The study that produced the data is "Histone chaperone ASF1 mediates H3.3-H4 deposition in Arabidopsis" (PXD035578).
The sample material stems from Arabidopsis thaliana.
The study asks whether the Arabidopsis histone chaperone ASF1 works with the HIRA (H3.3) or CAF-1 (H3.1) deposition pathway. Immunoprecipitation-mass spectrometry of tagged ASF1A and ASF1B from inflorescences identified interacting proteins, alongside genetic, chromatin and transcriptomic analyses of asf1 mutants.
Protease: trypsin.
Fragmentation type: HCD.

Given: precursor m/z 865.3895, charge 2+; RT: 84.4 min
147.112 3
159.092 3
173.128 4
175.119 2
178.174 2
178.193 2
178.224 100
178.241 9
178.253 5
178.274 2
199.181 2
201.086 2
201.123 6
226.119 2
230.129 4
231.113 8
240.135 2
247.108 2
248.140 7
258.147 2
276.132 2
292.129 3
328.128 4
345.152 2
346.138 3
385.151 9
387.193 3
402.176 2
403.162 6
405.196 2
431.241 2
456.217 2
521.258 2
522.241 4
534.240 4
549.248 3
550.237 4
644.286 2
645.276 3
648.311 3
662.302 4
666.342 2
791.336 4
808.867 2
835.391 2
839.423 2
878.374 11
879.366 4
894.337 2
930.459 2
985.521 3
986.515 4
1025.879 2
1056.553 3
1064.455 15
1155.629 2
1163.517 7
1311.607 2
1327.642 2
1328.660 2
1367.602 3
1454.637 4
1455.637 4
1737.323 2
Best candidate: QFSGFVWSEQEEEK (confidence 99%)
Formula: C78H108N18O27 | Precursor error: +0.8 ppm | Explained intensity: 34% | Observed mass: 1728.764 Da | Peptide ends: one end was not made by the enzyme
Peak identities:
- 147.11: y(1)
- 159.09: imm(W)
- 248.14: a(2)
- 258.15: y(2)-H2O
- 276.13: b(2)
- 292.13: FSG internal
- 345.15: b(3)-H2O
- 346.14: b(3)-NH3
- 387.19: y(3)-H2O
- 402.18: b(4)-H2O
- 403.16: b(4)-NH3
- 405.20: y(3)
- 534.24: y(4)
- 549.25: b(5)-H2O
- 550.24: b(5)-NH3
- 644.29: y(5)-H2O
- 645.28: y(5)-NH3
- 648.31: b(6)-H2O
- 662.30: y(5)
- 791.34: y(6)
- 878.37: y(7)
- 1064.46: y(8)
- 1163.52: y(9)
- 1367.60: y(11)
- 1454.64: b(12)
- 1455.64: b(12) 13C